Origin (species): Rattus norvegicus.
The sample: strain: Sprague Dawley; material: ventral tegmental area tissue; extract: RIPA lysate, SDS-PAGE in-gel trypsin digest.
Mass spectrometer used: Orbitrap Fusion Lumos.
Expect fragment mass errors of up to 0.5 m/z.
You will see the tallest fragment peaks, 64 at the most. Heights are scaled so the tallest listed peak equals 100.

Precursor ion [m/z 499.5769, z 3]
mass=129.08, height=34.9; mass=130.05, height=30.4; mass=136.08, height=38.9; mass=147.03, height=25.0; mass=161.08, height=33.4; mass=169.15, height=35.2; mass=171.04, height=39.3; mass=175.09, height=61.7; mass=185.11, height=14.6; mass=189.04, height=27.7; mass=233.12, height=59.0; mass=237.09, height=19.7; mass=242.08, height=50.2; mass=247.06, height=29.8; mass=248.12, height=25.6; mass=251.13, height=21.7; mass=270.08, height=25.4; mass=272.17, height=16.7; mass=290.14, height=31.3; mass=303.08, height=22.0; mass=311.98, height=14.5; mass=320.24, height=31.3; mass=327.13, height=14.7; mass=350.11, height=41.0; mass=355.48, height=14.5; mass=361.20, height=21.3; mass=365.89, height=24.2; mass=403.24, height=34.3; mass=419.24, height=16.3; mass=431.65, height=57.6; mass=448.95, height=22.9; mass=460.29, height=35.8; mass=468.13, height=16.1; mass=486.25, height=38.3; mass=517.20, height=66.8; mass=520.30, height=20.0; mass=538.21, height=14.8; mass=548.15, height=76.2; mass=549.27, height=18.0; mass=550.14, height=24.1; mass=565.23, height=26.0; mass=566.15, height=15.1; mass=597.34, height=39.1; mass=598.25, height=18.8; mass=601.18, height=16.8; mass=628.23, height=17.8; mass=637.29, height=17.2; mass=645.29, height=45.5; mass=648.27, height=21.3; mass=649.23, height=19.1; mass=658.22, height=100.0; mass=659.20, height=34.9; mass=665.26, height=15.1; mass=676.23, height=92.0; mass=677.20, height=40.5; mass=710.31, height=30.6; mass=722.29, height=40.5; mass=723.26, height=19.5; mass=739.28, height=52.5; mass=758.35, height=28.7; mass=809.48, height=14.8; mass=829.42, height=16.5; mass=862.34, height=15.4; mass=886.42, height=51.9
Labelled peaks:
676.23 → b5
548.15 → b9^2+ or b4
175.09 → y1
722.29 → y6
677.20 → b5 isotope
136.08 → imm Y
403.24 → y3
290.14 → y2
320.24 → b2
550.14 → y4
303.08 → b2-17
520.30 → a4
723.26 → y6 isotope
419.24 → b3
665.26 → y5
Possible peptides:
  YRVEQVGDM[+15.9949]IDR: firm
Modified residues: oxidation on M9
Chemical formula: C62H101N19O22S
Theoretical neutral mass: 1495.7089 Da
Precursor mass error: -0.0 ppm
Explained intensity: 28%
Protein: Exocyst complex component 7 (Exoc7, O54922)
Location: 636-647
Taxon: Rattus norvegicus
Precursor neutral mass: 1495.709 Da
Stretches of unproven order: Y1-R2, E4-Q5